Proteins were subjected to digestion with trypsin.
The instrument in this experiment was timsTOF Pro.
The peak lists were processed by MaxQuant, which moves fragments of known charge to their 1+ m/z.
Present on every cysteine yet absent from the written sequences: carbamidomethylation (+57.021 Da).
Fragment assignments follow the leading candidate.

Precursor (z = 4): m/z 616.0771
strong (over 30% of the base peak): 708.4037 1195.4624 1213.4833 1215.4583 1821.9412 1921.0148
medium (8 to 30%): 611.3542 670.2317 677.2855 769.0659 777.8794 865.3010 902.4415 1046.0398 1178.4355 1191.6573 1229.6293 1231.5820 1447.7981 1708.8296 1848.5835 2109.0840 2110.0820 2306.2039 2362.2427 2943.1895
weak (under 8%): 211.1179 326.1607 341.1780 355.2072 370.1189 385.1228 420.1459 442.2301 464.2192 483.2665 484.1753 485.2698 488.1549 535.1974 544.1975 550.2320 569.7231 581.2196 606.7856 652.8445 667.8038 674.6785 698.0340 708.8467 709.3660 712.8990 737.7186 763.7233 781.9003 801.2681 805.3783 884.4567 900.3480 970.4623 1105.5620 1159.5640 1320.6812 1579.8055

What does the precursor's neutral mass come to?
It is 2460.279 Da, since (m/z − 1.00728) × 4 gives that value.

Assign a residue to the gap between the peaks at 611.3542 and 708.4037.
Delta = 97.0495; match: proline (P) (residue mass 97.0528).

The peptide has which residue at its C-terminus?
Arginine, symbol R.

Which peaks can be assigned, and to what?
611.3542 y5; 708.4037 y6 +P; 483.2665 y8²⁺ +EK; 1191.6573 y10 +PE; 1447.7981 y12 +KQ; 781.9003 y13²⁺ +D; 1821.9412 y16 +GTT; 1921.0148 y17 +V; 674.6785 y18³⁺ +T; 2109.0840 y19 +S; 769.0659 y21³⁺ +PV; 2362.2427 y22 +G; 1046.0398 y19-H2O²⁺; 2110.0820 y19 isotope

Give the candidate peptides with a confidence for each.
VGPVSTVGTTDKQPEEKPPLEPR
Conf.: 99%